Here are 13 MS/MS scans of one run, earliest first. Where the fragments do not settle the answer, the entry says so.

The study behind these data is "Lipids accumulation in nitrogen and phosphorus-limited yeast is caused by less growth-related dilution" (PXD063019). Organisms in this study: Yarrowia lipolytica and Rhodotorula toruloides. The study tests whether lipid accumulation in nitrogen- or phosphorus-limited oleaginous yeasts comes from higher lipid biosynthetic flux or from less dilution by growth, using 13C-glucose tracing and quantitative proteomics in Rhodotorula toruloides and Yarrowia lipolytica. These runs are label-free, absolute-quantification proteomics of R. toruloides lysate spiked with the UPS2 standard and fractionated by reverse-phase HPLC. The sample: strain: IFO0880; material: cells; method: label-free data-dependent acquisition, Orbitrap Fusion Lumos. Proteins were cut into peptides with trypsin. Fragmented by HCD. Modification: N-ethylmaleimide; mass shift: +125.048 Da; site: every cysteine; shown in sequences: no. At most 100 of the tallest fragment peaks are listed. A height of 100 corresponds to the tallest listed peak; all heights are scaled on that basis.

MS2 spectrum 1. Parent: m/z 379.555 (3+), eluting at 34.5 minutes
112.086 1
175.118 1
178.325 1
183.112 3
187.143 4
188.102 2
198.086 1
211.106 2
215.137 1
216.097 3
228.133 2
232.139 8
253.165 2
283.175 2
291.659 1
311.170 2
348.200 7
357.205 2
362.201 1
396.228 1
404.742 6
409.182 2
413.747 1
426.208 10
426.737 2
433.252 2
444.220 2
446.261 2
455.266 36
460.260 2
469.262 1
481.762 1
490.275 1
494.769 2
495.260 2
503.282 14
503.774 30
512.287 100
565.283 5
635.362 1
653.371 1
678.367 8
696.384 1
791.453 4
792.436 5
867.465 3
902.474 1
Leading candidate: unknown
Observed mass: 1135.643 Da

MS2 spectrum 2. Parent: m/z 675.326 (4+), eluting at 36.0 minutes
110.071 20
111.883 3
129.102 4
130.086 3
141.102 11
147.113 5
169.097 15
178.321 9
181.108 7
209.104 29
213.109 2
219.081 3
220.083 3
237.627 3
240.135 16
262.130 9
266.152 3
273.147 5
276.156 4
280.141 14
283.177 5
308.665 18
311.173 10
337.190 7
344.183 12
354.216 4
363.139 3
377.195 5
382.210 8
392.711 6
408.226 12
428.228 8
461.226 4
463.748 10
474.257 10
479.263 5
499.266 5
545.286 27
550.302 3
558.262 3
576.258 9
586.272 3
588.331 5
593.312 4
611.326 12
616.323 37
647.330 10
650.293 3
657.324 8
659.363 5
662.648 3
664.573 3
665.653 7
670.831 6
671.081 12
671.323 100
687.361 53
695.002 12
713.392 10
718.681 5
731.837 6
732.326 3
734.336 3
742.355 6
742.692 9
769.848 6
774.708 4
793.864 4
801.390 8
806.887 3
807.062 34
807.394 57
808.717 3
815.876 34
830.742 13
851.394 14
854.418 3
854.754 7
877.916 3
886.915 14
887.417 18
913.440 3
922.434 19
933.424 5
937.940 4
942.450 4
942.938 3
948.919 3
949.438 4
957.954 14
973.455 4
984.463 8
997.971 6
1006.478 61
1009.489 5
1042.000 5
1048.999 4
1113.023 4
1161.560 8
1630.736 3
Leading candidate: HAAPPAAAPAAAAPAPQQEGTAPAAPTEK with a calcium ion in place of two protons (+37.947 Da) (unlocalised) [90%]
Observed mass: 2697.275 Da
Annotated peaks: 1006.478 = y21²⁺, 687.361 = b8, 616.323 = b7, 815.876 = y16²⁺, 209.104 = b2, 545.286 = b6, 110.071 = imm(H), 922.434 = y19²⁺, 308.665 = b7²⁺, 887.417 = y18²⁺ isotope, 240.135 = int(AAP), 169.097 = int(AP), 886.915 = y18²⁺, 851.394 = y17²⁺, 280.141 = b3, 957.954 = b21²⁺, 671.081 = precursor-NH3⁴⁺, 344.183 = b8²⁺, 408.226 = int(PPAAA), 141.102 = int(AP-CO), 474.257 = y4, 713.392 = y7, 463.748 = b11²⁺, 311.173 = int(PAAA), 262.130 = b3-H2O, 1161.560 = b26²⁺, 382.210 = int(PAAAA), 984.463 = b22-H2O²⁺, 428.228 = b10²⁺, 337.190 = int(AAPP), 181.108 = a2, 392.711 = b9²⁺, 731.837 = y14²⁺, 670.831 = precursor-H2O⁴⁺, 997.971 = y21-NH3²⁺, 659.363 = a8, 377.195 = b4, 1042.000 = b23²⁺, 479.263 = int(PAAAPA), 273.147 = b6²⁺, 499.266 = b12²⁺, 588.331 = a7, 147.113 = y1, 129.102 = y1-H2O, 1113.023 = b25²⁺, 949.438 = b21-NH3²⁺, 276.156 = y2, 130.086 = y1-NH3, 1630.736 = y16, 266.152 = int(APP), 877.916 = y18-H2O²⁺, 237.627 = b5²⁺

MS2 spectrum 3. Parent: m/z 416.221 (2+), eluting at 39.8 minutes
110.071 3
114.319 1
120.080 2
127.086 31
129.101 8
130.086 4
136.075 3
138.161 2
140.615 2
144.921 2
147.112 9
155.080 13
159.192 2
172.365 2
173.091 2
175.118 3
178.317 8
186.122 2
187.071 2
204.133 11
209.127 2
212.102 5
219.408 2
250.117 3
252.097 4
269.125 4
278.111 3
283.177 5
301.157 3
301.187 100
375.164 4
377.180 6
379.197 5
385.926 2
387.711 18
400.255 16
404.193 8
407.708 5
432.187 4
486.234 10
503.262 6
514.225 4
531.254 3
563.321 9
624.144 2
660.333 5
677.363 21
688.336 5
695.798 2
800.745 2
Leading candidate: GPNYVPGK [99%]
Elemental formula: C38H58N10O11
Bond coverage: 7 of 7
Observed mass: 830.427 Da
Annotated peaks: 301.187 = y3, 127.086 = a2, 677.363 = y6, 387.711 = y7²⁺, 400.255 = y4, 155.080 = b2, 204.133 = y2, 563.321 = y5, 147.112 = y1, 129.101 = y1-H2O, 404.193 = a4, 503.262 = a5, 377.180 = int(NYV), 660.333 = y6-NH3, 212.102 = int(PN), 407.708 = precursor-NH3²⁺, 283.177 = y3-H2O, 379.197 = y7-NH3²⁺, 269.125 = b3, 432.187 = b4, 130.086 = y1-NH3, 375.164 = int(PNY), 252.097 = b3-NH3, 514.225 = b5-NH3, 278.111 = int(NY), 531.254 = b5, 250.117 = int(NY-CO), 136.075 = imm(Y), 186.122 = y2-H2O

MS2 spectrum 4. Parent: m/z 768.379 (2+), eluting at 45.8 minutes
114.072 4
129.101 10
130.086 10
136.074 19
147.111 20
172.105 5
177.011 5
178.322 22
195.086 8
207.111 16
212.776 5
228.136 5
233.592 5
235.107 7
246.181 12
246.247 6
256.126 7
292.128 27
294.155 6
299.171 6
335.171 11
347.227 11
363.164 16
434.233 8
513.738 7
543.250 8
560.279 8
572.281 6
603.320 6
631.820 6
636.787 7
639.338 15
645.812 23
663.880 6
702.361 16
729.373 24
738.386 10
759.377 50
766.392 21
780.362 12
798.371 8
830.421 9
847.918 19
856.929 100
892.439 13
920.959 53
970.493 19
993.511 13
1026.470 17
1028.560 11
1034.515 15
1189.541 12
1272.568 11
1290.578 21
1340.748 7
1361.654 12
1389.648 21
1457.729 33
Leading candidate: EEQRPGTPMYTVK [99%]
Elemental formula: C66H106N18O22S
Bond coverage: 7 of 12
Observed mass: 1534.743 Da
Annotated peaks: 759.377 = precursor-H2O²⁺, 1290.578 = b11, 1389.648 = b12, 147.111 = y1, 136.074 = imm(Y), 1026.470 = b9, 639.338 = y11²⁺, 993.511 = y9, 1189.541 = b10, 780.362 = b7-H2O, 1361.654 = a12, 246.181 = y2, 1272.568 = b11-H2O, 347.227 = y3, 130.086 = y1-NH3, 129.101 = y1-H2O, 738.386 = y6, 798.371 = b7, 543.250 = b4, 636.787 = b11-H2O²⁺, 513.738 = b9²⁺

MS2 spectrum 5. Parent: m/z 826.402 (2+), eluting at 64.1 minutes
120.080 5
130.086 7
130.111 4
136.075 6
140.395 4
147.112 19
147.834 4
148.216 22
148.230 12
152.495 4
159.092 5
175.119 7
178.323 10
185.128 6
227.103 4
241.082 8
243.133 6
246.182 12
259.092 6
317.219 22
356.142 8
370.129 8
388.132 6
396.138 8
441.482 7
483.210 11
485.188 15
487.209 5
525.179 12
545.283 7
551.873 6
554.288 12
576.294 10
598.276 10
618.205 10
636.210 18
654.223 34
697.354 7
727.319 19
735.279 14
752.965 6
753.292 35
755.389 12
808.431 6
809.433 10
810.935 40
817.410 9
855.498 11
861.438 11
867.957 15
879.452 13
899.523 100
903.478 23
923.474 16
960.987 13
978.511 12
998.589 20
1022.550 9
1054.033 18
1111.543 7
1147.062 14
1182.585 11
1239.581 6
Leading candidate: EEELEVPEGVTVAVK and an aluminium ion in place of three protons (+23.958 Da), position not fixed by the fragments [90%]
Observed mass: 1650.789 Da
Annotated peaks: 899.523 = y9, 753.292 = b6, 654.223 = b5, 317.219 = y3, 998.589 = y10, 147.112 = y1, 636.210 = b5-H2O, 735.279 = b6-H2O, 246.182 = y2, 525.179 = b4, 817.410 = precursor-H2O²⁺, 241.082 = b2-H2O, 396.138 = int(EE[Cation:Al]L), 697.354 = y13²⁺, 130.086 = y1-NH3, 259.092 = b2

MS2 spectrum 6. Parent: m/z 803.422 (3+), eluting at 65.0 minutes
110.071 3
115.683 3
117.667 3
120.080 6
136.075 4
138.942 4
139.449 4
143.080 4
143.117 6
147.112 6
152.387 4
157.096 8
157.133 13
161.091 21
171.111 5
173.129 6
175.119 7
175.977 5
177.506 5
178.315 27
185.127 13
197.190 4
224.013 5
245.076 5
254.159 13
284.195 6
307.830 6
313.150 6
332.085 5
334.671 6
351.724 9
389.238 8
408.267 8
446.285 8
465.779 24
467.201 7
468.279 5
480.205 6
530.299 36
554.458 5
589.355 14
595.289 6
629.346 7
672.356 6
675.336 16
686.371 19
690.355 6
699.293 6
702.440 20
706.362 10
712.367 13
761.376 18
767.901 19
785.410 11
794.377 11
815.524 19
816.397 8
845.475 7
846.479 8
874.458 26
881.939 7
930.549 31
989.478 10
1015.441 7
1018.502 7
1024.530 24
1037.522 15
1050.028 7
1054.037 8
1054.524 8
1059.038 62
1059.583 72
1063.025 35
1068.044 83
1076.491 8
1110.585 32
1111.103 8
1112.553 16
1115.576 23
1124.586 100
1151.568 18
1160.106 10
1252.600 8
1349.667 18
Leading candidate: RPHVVILDEPTNYLDRESLAA [99%]
Elemental formula: C106H170N30O34
Bond coverage: 14 of 20
Observed mass: 2407.244 Da
Annotated peaks: 1124.586 = b19²⁺, 1068.044 = b18²⁺, 1059.583 = b9, 1059.038 = b18-H2O²⁺, 530.299 = b9²⁺, 930.549 = b8, 874.458 = y8, 1024.530 = b17²⁺, 465.779 = b8²⁺, 1115.576 = b19-H2O²⁺, 161.091 = y2, 702.440 = b6, 815.524 = b7, 686.371 = b12²⁺, 767.901 = b13²⁺, 1349.667 = y12, 1151.568 = y10, 761.376 = y7, 675.336 = y12²⁺, 1037.522 = y9, 589.355 = b5, 185.127 = int(LA), 157.133 = int(LA-CO), 254.159 = b2, 1160.106 = b20²⁺, 351.724 = b6²⁺, 408.267 = b7²⁺, 629.346 = b11²⁺, 313.150 = int(PTN), 245.076 = int(DE), 136.075 = imm(Y), 143.080 = y2-H2O, 110.071 = imm(H)

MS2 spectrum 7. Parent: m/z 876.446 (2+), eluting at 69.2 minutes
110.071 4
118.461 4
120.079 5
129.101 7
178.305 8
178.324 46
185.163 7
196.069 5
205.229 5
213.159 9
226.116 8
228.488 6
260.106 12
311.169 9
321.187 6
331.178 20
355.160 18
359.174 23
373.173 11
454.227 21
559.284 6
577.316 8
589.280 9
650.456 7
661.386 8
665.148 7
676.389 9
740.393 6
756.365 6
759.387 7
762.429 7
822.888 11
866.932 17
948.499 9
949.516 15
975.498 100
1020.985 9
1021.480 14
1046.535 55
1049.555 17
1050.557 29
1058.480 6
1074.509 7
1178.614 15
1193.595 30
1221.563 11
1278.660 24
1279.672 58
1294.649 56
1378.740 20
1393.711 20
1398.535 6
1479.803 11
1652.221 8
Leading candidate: AGMVVTFAPSN[Deamidated]VTTEVK [95%]
Elemental formula: C77H126N18O26S
Bond coverage: 8 of 16
Observed mass: 1750.877 Da
Annotated peaks: 975.498 = y9, 1294.649 = y12, 1046.535 = y10, 1193.595 = y11, 359.174 = b4, 331.178 = a4, 1393.711 = y13, 260.106 = b3, 676.389 = y6, 577.316 = y5, 759.387 = b8-H2O, 129.101 = y1-H2O, 1058.480 = b11-H2O, 559.284 = b6, 120.079 = imm(F)

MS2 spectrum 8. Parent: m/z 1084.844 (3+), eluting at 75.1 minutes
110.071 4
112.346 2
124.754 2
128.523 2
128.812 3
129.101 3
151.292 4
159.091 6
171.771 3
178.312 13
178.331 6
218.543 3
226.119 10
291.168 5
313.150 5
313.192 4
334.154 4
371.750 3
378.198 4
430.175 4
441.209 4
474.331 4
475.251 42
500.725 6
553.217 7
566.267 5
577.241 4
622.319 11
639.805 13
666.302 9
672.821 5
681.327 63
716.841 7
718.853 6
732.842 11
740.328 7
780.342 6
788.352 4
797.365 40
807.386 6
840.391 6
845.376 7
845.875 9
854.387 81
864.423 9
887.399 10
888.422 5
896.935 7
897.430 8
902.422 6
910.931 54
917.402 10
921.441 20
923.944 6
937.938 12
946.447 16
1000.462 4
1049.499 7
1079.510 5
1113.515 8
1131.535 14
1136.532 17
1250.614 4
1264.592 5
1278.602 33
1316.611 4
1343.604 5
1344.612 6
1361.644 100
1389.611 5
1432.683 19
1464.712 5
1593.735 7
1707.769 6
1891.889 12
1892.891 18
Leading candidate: FN[Ammonia-loss]GGGHINHTLFWENLAPQSQGGGQFPSSGK [65%] or other [35%]
Observed mass: 3251.510 Da
Annotated peaks: 1361.644 = y14, 854.387 = b15²⁺, 681.327 = y14²⁺, 910.931 = b16²⁺, 475.251 = y5, 797.365 = b14²⁺, 1278.602 = b12, 921.441 = y10, 1432.683 = y15, 1892.891 = b17 isotope, 1136.532 = y12, 946.447 = b17²⁺, 1131.535 = b11, 639.805 = b12²⁺, 1891.889 = b17, 937.938 = b17-NH3²⁺, 732.842 = b13²⁺, 622.319 = y6, 226.119 = int(PQ), 917.402 = b9, 845.875 = b15-NH3²⁺, 864.423 = y9, 666.302 = b7, 1113.515 = b11-H2O, 553.217 = b6, 716.841 = y15²⁺, 845.376 = b15-H2O²⁺, 1593.735 = b14, 1049.499 = y11, 780.342 = b8, 500.725 = b10-H2O²⁺, 1707.769 = b15, 902.422 = b16-NH3²⁺, 1344.612 = y14-NH3, 159.091 = imm(W), 313.150 = int(PQS), 291.168 = y3, 566.267 = b11²⁺, 1264.592 = y13, 430.175 = int(WEN), 378.198 = y4, 577.241 = int(FWEN), 110.071 = imm(H), 441.209 = int(PQSQ), 334.154 = int(FW), 1250.614 = a12, 129.101 = y1-H2O

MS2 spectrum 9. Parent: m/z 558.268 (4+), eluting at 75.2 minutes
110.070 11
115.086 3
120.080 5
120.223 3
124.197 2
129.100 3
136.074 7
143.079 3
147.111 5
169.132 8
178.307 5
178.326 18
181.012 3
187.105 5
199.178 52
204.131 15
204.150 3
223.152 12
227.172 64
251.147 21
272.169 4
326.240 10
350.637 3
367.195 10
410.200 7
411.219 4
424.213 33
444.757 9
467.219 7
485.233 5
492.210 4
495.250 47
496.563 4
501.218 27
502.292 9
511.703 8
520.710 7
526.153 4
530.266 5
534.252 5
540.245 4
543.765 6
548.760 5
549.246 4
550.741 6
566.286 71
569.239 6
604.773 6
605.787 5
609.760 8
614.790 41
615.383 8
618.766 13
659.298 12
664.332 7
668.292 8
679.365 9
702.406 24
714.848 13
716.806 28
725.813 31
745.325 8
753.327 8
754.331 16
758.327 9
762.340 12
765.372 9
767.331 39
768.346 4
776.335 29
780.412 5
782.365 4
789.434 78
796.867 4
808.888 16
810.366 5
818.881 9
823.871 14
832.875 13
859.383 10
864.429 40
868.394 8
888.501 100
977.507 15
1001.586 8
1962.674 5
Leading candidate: EGLNAESTTVPVVDTLAAGYGK, carrying a calcium ion in place of two protons (+37.947 Da) at an undetermined site [90%]
Observed mass: 2229.043 Da
Annotated peaks: 566.286 = y6, 495.250 = y5, 614.790 = y12²⁺, 424.213 = y4, 808.888 = y16²⁺, 204.131 = y2, 714.848 = y14²⁺, 367.195 = y3, 679.365 = y7, 765.372 = y15²⁺, 136.074 = imm(Y), 664.332 = y13²⁺, 467.219 = b5-H2O, 485.233 = b5, 605.787 = y12-H2O²⁺, 780.412 = y8, 147.111 = y1, 187.105 = y2-NH3, 129.100 = y1-H2O

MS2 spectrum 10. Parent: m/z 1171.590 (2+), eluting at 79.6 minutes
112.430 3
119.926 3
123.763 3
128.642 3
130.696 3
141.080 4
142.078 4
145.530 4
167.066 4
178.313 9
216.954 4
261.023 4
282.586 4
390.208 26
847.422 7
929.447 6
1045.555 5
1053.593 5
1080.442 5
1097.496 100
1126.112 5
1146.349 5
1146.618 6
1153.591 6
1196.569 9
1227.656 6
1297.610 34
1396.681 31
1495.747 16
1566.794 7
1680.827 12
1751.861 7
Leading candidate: YLGGTVANAVVTVPAYFNDSQR [90%]
Elemental formula: C105H160N28O33
Bond coverage: 9 of 21
Observed mass: 2341.165 Da
Annotated peaks: 1097.496 = y9, 1297.610 = y11, 1396.681 = y12, 390.208 = y3, 1495.747 = y13, 1680.827 = y15, 1196.569 = y10, 1751.861 = y16, 1566.794 = y14, 847.422 = b9, 1227.656 = b13-H2O, 1146.618 = b12, 1045.555 = b11

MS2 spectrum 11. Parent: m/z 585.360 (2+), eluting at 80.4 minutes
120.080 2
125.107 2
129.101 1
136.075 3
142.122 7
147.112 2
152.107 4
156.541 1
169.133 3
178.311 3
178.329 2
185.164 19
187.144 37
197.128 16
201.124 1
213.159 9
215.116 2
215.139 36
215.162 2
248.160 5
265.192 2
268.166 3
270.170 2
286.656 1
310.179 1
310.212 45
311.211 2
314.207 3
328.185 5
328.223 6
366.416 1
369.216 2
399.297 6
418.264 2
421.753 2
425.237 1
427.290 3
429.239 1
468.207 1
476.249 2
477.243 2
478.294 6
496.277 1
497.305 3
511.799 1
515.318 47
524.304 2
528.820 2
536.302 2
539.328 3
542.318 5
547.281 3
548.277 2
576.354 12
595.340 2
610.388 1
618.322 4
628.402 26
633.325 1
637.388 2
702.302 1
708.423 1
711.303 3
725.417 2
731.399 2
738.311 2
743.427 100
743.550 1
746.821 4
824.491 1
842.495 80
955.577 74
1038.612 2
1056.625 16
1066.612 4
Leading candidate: LTLVDLPGLTK [99%]
Elemental formula: C54H96N12O16
Bond coverage: 9 of 10
Observed mass: 1168.705 Da
Annotated peaks: 743.427 = y7, 842.495 = y8, 955.577 = y9, 515.318 = y5, 310.212 = b3-H2O, 187.144 = a2, 215.139 = b2, 628.402 = y6, 185.164 = int(LV-CO), 1056.625 = y10, 197.128 = b2-H2O, 576.354 = precursor-H2O²⁺, 213.159 = int(LV), 328.223 = b3, 399.297 = a4, 478.294 = y9²⁺, 248.160 = y2, 542.318 = b5, 328.185 = int(LVD), 427.290 = b4, 314.207 = int(TLV), 497.305 = y5-H2O, 268.166 = int(LPG), 524.304 = b5-H2O, 528.820 = y10²⁺, 725.417 = y7-H2O, 421.753 = y8²⁺, 637.388 = b6-H2O, 147.112 = y1, 1038.612 = y10-H2O, 418.264 = y4, 425.237 = int(VDLP), 824.491 = y8-H2O, 129.101 = y1-H2O, 610.388 = y6-H2O

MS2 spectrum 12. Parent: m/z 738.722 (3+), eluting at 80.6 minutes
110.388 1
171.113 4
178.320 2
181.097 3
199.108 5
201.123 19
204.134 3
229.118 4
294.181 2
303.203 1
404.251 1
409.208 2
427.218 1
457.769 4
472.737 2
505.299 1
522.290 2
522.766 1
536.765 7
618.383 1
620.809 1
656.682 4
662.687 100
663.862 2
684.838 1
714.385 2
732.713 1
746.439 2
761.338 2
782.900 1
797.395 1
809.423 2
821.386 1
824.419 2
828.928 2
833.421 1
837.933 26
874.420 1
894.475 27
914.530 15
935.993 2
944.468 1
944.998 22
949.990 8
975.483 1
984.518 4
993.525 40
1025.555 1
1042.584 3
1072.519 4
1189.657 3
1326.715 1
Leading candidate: DLPTLGW[Trp->Kynurenin]THFQPAQLTTVGK [90%]
Elemental formula: C101H156N26O30
Bond coverage: 16 of 19
Observed mass: 2213.144 Da
Annotated peaks: 662.687 = y18³⁺, 993.525 = y18²⁺, 894.475 = y16²⁺, 837.933 = y15²⁺, 944.998 = y17²⁺, 201.123 = a2, 914.530 = y9, 199.108 = int(PT), 984.518 = y18-H2O²⁺, 171.113 = int(LG), 229.118 = b2, 457.769 = y9²⁺, 1189.657 = y11, 181.097 = int(PT-H2O), 1042.584 = y10, 204.134 = y2, 663.862 = y12²⁺, 409.208 = b4-H2O, 714.385 = y13²⁺, 828.928 = y15-H2O²⁺, 809.423 = y14²⁺, 746.439 = y7, 935.993 = y17-H2O²⁺, 522.290 = b5-H2O, 505.299 = y5, 618.383 = y6, 303.203 = y3, 1326.715 = y12, 1025.555 = y10-NH3, 427.218 = b4, 732.713 = precursor-H2O³⁺, 404.251 = y4

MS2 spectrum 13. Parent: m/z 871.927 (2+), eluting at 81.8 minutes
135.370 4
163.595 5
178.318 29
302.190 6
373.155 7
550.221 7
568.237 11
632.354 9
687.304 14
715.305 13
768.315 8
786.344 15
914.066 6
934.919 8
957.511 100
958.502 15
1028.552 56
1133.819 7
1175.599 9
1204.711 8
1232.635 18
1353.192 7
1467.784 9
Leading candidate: DH[Oxidation]IEGFAPEVAWVTR [35%] or other [65%]
Observed mass: 1741.839 Da
Annotated peaks: 957.511 = y8, 1028.552 = y9, 1232.635 = y11, 786.344 = b7, 715.305 = b6, 568.237 = b5, 632.354 = y5, 550.221 = b5-H2O